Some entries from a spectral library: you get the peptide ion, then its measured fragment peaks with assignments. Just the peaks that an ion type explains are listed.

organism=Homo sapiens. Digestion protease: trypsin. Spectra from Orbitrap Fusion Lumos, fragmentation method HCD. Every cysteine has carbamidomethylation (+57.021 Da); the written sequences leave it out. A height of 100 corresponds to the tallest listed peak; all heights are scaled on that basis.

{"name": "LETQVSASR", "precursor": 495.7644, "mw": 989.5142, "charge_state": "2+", "MZ": [748.394,519.288,420.220,215.138,243.133,877.436,647.346,175.118,859.427,262.151,102.055,365.696,486.756,158.092,374.701], "int": [100.0,66.1,56.3,52.5,42.4,27.4,27.3,22.9,10.8,10.3,9.4,8.9,7.7,7.0,6.9], "annotation": ["y7","y5","y4","a2","b2","y8","y6","y1","y8-H2O","y2","immonium E","y7-H2O^2","p-H2O^2","y1-NH3","y7^2"]}
Probability correct: 0.99

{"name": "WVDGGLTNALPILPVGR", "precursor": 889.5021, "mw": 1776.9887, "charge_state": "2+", "MZ": [751.482,428.262,1150.695,1492.847,1049.648,258.160,935.601,175.119,159.092,864.565,1377.813,228.134,541.343,343.161], "int": [100.0,43.0,38.3,37.7,28.0,26.4,20.4,20.3,20.3,18.7,12.0,11.2,10.4,8.5], "annotation": ["y7","y4","y11","y15","y10","a2","y9","y1","immonium W","y8","y14","GGL internal","y5","DGGL internal"]}
Probability correct: 0.99

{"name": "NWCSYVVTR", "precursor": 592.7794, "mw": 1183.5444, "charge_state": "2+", "MZ": [637.367,474.303,375.235,276.167,175.119,535.758,526.751,583.775,136.076,548.191,133.043], "int": [100.0,59.1,42.8,19.4,19.0,15.9,15.6,10.1,8.5,7.2,6.8], "annotation": ["y5","y4","y3","y2","y1","y8^2","y8-H2O^2","p-H2O^2","immonium Y","b4","immonium C(cam)"]}
Probability correct: 0.98